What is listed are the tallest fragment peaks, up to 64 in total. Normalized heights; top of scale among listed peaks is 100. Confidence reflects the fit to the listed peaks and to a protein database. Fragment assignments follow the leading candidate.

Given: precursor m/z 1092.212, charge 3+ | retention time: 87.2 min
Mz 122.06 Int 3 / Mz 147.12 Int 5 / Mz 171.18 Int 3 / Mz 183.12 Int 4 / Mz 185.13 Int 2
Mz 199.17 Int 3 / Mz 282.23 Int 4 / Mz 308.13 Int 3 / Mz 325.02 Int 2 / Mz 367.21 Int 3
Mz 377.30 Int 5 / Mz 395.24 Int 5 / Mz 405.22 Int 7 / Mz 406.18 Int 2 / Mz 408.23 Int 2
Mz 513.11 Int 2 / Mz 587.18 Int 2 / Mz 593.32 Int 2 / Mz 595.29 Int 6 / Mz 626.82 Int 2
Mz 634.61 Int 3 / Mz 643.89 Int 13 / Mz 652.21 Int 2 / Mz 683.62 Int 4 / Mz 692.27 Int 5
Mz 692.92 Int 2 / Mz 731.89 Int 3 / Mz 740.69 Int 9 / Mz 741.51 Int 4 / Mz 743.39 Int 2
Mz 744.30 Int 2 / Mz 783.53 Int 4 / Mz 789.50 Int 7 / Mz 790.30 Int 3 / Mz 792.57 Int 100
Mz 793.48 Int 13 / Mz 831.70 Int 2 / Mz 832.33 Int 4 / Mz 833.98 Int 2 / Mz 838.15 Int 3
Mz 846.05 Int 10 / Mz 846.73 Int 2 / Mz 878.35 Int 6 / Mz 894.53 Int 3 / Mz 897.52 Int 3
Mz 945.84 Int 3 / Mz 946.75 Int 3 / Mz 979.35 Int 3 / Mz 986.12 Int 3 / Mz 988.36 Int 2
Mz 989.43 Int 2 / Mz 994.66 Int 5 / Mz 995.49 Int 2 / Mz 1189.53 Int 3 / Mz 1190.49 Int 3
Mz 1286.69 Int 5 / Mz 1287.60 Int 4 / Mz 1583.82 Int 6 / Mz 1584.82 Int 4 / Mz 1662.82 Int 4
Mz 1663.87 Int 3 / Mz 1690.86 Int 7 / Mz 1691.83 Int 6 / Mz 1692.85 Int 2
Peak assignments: 147.12 = y1, 643.89 = y11(2+), 692.27 = y5, 838.15 = b17(2+), 878.35 = y7-18, 894.53 = b18(2+), 988.36 = b9, 1286.69 = y11, 1287.60 = y11 13C, 1583.82 = y14-17, 1584.82 = y14-17 13C
Likeliest peptide: KVWLGETSSAYGGGAPLLSNTFAAGFMWLDK
Probability: 0.90
Other candidates: none found
PTMs: none
Chemical formula: C152H224N36O43S
Theoretical neutral mass: 3273.6169 Da
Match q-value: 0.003
Protein match: Heparanase (Hpse, Q6YGZ1)
Position in protein: 330-360
Organism: Mus musculus
Measured neutral mass: 3273.614 Da
Order taken from the database: K1-S9, A10-L17, S19-N20, T21-F26, M27-D30

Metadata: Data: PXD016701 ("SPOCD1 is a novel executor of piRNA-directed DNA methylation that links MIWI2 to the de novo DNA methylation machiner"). The sample originates from Mus musculus. Recorded for this sample: material: foetal testis; time: embryonic day 16.5; genotype: wild type; treatment: benzonase; extract: anti-HA immunoprecipitation. Protease for the digest: trypsin. Instrument: Orbitrap Fusion Lumos (fragmentation by HCD). Low-resolution MS/MS; allow 0.5 m/z on fragment masses.